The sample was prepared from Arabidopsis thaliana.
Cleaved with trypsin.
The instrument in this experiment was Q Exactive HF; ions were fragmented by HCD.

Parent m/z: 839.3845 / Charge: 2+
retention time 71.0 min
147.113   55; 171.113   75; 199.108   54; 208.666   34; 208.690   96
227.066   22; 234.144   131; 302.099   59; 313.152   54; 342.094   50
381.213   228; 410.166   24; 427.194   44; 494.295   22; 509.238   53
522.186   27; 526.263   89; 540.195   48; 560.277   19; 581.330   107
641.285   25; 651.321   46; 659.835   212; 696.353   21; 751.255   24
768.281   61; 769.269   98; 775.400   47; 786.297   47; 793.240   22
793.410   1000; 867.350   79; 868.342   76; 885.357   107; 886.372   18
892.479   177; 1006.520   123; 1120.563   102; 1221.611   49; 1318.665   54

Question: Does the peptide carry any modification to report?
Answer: No.

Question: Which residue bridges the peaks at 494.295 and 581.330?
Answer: That is a gap of 87.035, so it matches serine (S) (residue mass 87.032).

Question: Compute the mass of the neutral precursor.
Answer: 1676.754 Da, where the mass equals 2 times (m/z − 1.00728).

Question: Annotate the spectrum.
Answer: y1 +K at 147.11, y2 +S at 234.14, y3 +F at 381.21, y4 +I at 494.30, y5 +S at 581.33, y6 +D at 696.35, y7 +P at 793.41, y8 +V at 892.48, y9 +N at 1006.52, y10 +N at 1120.56, y11 +T at 1221.61, y12 +P at 1318.67, y12++ at 659.84, b7 at 786.30, b8 +V at 885.36, y7-H2O at 775.40, y12-NH3++ at 651.32, b2-H2O at 227.07, b3-H2O at 342.09, b5-H2O at 540.20, b7-H2O at 768.28, b7-NH3 at 769.27, b8-H2O at 867.35, PT-CO internal at 171.11, PT internal at 199.11, PTN internal at 313.15, PTNN internal at 427.19, PTNNV internal at 526.26

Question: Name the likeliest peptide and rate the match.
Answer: EDDPTNNVPDSIFSK (very strong)

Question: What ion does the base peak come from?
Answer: That's y7 at m/z 793.410, in other words the last 7 residues (PDSIFSK), charge 1+.

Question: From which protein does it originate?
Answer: Phenylalanine--tRNA ligase, chloroplastic/mitochondrial (At3g58140, Q94K73), residues 70 to 84 (other genes whose proteins hold it: 1).

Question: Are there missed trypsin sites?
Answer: Missed cleavages: none.

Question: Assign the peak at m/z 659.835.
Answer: That peak, m/z 659.835, is y12++: the last 12 residues (PTNNVPDSIFSK), charge 2+.